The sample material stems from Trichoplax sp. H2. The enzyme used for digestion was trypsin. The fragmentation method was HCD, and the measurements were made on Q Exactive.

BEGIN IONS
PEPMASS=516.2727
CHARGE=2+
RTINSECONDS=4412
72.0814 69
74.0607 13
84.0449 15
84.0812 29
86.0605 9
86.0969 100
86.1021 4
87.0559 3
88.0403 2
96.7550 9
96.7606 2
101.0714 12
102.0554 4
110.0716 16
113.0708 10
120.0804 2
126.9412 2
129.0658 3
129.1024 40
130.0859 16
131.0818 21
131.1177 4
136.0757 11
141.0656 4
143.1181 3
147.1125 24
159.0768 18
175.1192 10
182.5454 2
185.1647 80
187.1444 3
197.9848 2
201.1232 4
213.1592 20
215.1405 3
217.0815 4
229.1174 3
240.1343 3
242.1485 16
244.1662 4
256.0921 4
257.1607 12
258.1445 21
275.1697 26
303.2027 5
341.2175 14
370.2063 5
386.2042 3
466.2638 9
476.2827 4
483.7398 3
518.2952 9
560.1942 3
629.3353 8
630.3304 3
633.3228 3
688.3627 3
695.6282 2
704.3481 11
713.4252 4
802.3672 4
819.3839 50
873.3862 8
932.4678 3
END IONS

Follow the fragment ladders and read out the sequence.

Precursor (2+) at m/z 516.2727: neutral mass 1030.531 Da.

The y ions, taken from the C-terminus, build up from water plus a proton (19.018):
y1 147.1125: +128.0947 = K
y ion 518.2952: +371.1827 = an unresolved gap
y ion 633.3228: +115.0276 = D
y ion 704.3481: +71.0253 = A
y ion 819.3839: +115.0358 = D
y ion 932.4678: +113.0839 = L/I
Taking the last y ion from MH+ leaves 99.07 = V

Combined: VLDAD[gap 371.1827]K. These steps give only the mass of each gap. Any L could be I.

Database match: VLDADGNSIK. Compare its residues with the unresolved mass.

371.1827: GNSI, 371.180 by calculation
The peptide's calculated mass is 1030.529 Da.

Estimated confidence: 0.99
Ions assigned:
72.0814,immonium V
84.0812,immonium K-NH3
86.0969,immonium L/I
87.0559,immonium N
88.0403,immonium D
129.1024,y1-H2O
130.0859,y1-NH3
147.1125,y1
185.1647,a2
201.1232,int. SI
213.1592,b2
229.1174,int. LD
518.2952,y5
633.3228,y6
704.3481,y7
802.3672,y8-NH3
819.3839,y8
932.4678,y9